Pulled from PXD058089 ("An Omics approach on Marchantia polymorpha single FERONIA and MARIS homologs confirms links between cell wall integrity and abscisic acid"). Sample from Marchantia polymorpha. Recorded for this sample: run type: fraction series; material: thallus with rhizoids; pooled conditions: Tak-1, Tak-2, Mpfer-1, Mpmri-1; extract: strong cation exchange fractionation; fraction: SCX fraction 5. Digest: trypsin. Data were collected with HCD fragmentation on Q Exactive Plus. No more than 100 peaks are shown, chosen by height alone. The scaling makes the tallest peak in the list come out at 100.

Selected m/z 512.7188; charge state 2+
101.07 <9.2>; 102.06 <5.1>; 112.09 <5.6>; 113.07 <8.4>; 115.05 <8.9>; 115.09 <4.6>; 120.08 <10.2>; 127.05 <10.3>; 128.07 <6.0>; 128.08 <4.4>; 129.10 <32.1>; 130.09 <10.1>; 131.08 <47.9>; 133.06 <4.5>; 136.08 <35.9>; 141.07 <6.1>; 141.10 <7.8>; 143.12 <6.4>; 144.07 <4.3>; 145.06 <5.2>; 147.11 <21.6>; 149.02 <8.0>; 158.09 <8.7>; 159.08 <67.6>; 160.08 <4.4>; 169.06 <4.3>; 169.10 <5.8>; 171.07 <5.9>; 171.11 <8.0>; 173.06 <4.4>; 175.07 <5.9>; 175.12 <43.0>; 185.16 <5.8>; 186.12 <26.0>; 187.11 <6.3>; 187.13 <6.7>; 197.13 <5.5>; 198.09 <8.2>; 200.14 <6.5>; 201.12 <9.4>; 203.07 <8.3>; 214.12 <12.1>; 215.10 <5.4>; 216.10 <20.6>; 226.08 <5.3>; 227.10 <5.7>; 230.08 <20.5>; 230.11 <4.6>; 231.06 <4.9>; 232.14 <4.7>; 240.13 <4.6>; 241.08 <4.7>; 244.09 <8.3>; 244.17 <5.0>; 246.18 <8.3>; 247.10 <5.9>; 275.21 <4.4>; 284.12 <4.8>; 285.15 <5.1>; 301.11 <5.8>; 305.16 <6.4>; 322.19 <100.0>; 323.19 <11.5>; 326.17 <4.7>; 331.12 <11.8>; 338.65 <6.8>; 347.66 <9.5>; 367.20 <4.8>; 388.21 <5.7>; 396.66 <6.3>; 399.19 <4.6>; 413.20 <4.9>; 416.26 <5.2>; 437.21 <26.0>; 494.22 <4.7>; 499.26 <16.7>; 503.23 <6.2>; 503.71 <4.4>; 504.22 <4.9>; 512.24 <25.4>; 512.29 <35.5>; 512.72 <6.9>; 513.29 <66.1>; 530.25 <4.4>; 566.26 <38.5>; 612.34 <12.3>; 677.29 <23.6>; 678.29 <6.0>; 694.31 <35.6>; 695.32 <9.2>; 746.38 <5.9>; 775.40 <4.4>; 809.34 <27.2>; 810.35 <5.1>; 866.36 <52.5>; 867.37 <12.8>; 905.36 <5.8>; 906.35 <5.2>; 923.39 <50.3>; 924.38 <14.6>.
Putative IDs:
1. TGGDQEDFR: 99%
Calculated mass: 1023.4258 Da | Precursor error: -2.6 ppm | Bonds covered: 8 of 8 | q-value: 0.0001 | Order not shown by the fragments: none
Annotation: 101.07 immonium Q, 102.06 immonium E, 112.09 immonium R-17, 115.05 int(GG), 120.08 immonium F, 131.08 a(2), 141.07 b(2)-18, 145.06 int(GD-28), 158.09 y(1)-17, 159.08 b(2), 160.08 b(2) iso1, 173.06 int(GD), 175.12 y(1), 198.09 b(3)-18, 216.10 b(3), 230.08 int(GGD), 244.09 int(DQ), 301.11 int(GDQ), 305.16 y(2)-17, 322.19 y(2), 323.19 y(2) iso1, 331.12 b(4), 338.65 y(5)-18^2+, 347.66 y(5)^2+, 396.66 y(6)-17^2+, 437.21 y(3), 503.71 p-18^2+, 512.72 p^2+, 566.26 y(4), 677.29 y(5)-17, 678.29 y(5)-17 iso1, 694.31 y(5), 695.32 y(5) iso1, 809.34 y(6), 866.36 y(7), 867.37 y(7) iso1, 923.39 y(8)